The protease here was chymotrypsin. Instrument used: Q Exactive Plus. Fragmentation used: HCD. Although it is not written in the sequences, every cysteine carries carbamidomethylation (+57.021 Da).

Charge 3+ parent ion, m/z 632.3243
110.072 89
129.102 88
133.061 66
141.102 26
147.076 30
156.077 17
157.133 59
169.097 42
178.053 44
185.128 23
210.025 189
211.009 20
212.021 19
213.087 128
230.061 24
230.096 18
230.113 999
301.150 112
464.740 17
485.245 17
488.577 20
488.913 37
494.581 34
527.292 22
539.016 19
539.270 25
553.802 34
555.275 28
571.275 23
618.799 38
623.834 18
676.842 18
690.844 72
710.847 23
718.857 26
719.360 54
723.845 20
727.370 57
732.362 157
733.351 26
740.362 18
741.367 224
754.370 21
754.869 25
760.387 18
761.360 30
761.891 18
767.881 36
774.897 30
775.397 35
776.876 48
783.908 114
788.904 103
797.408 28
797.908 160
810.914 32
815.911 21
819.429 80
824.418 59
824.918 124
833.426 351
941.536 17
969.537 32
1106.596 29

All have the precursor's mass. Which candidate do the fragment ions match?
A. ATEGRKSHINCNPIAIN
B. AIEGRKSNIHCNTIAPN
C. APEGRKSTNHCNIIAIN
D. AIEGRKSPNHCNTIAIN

AIEGRKSNIHCNTIAPN (B). Match counts for b and y ions: 4 for A, 12 for B, 3 for C and 4 for D.

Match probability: 99%
Fragment ions:
m/z 230.113: y2
m/z 833.426: b15^2
m/z 741.367: b13^2
m/z 797.908: b14^2
m/z 732.362: b13-H2O^2
m/z 213.087: y2-NH3
m/z 824.918: b15-NH3^2
m/z 301.150: y3
m/z 788.904: b14-H2O^2
m/z 110.072: Imm-H
m/z 690.844: b12^2
m/z 133.061: y1
m/z 824.418: b15-H2O^2
m/z 157.133: a2
m/z 169.097: internal AP
m/z 553.802: b10^2
m/z 969.537: b9
m/z 1106.596: b10
m/z 141.102: internal AP-CO
m/z 754.869: y13-NH3^2 isotope
m/z 185.128: b2
m/z 527.292: b5
m/z 754.370: y13-NH3^2